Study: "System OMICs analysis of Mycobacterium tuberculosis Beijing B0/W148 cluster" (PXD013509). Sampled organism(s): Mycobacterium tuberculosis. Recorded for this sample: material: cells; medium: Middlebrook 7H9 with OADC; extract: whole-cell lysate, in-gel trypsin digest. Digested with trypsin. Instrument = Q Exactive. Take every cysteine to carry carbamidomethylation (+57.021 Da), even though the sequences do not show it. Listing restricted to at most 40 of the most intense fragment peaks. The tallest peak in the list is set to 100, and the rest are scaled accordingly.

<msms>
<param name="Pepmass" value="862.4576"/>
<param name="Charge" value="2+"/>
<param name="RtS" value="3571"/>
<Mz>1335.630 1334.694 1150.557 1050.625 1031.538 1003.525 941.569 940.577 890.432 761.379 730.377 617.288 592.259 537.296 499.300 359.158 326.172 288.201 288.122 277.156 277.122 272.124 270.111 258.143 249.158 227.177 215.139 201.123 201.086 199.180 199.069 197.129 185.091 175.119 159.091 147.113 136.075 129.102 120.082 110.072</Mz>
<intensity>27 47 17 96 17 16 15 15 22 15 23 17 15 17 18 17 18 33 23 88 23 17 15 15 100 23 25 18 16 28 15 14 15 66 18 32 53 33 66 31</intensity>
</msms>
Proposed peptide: YILPSFIEHSSFGVK
Probability correct: 0.99
Mods: none; Formula: C83H122N18O22; Theoretical neutral mass: 1722.8981 Da; Cleavages seen: 7 of 14; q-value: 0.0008; Protein match: ATP-dependent Clp protease proteolytic subunit 2 (clpP2, P9WPC3); Location: 14-28; Organism: Mycobacterium tuberculosis; Stretches of unproven order: Y1-I2, P4-F6, H9-S10, S11-V14
Identified fragments: [(110.072, "immonium H"), (120.082, "immonium F"), (129.102, "y1-H2O"), (136.075, "immonium Y"), (147.113, "y1"), (185.091, "int. PS"), (199.180, "int. IL-CO"), (227.177, "int. IL"), (249.158, "a2"), (277.156, "b2"), (537.296, "y5"), (761.379, "y7"), (890.432, "y8"), (1003.525, "y9"), (1334.694, "y12")]